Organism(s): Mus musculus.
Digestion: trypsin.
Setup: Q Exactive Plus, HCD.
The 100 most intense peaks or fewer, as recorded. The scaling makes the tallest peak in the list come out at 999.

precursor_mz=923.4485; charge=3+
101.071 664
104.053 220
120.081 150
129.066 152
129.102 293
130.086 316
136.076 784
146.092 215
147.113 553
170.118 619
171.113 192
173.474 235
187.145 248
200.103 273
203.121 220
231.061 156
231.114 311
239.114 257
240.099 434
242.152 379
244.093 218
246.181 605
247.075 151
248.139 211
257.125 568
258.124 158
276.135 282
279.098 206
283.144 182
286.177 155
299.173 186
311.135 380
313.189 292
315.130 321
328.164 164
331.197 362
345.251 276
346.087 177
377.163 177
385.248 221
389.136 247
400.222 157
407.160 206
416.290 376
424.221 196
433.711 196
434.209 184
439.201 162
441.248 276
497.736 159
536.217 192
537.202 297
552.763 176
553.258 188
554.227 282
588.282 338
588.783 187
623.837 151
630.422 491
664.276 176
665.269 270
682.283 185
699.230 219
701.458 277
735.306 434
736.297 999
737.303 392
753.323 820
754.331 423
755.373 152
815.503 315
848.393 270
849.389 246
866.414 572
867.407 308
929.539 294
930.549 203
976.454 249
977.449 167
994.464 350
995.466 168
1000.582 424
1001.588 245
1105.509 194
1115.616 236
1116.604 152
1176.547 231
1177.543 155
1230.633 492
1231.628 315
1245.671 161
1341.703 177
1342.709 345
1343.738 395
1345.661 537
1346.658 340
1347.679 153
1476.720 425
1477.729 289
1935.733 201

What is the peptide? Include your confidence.
QFYDQALQQAVMDDDANNAK[hydroxyisobutyryl]AVVK, 90%

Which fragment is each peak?
147.113,y1
246.181,y2
345.251,y3
416.290,y4
630.422,y5
701.458,y6
815.503,y7
929.539,y8
1000.582,y9
1115.616,y10
1230.633,y11
1345.661,y12
1476.720,y13
276.135,b2
439.201,b3
554.227,b4
682.283,b5
753.323,b6
866.414,b7
994.464,b8
129.102,y1-H2O
130.086,y1-NH3
258.124,b2-H2O
536.217,b4-H2O
537.202,b4-NH3
664.276,b5-H2O
665.269,b5-NH3
735.306,b6-H2O
736.297,b6-NH3
848.393,b7-H2O
976.454,b8-H2O
1105.509,b9-NH3
1176.547,b10-NH3
101.071,a1
248.139,a2
171.113,AV internal
200.103,QA internal
231.061,DD internal
242.152,LQ internal
244.093,DQ internal
247.075,MD internal
257.125,QQ internal
279.098,YD internal
286.177,AK[hydroxyisobutyryl] internal
299.173,QAV internal
313.189,QAL internal
315.130,DQA internal
328.164,QQA internal
346.087,DDD internal
385.248,K[hydroxyisobutyryl]AV internal
400.222,NAK[hydroxyisobutyryl] internal
407.160,YDQ internal
441.248,QALQ internal
104.053,imm. M
120.081,imm. F
136.076,imm. Y
737.303,b6-NH3 13C
754.331,b6 13C
849.389,b7-H2O 13C
930.549,y8 13C
977.449,b8-H2O 13C
995.466,b8 13C
1001.588,y9 13C
1177.543,b10-NH3 13C
1231.628,y11 13C
1346.658,y12 13C
1477.729,y13 13C

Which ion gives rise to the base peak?
The ion b6-NH3 gives the peak at m/z 736.297; it corresponds to the first 6 residues (QFYDQA), charge 1+ after loss of ammonia.

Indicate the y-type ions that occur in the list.
y1, y2, y3, y4, y5, y6, y7, y8, y9, y10, y11, y12 and y13.

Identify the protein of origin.
CD81 antigen (Cd81, P35762), residues 125 to 148.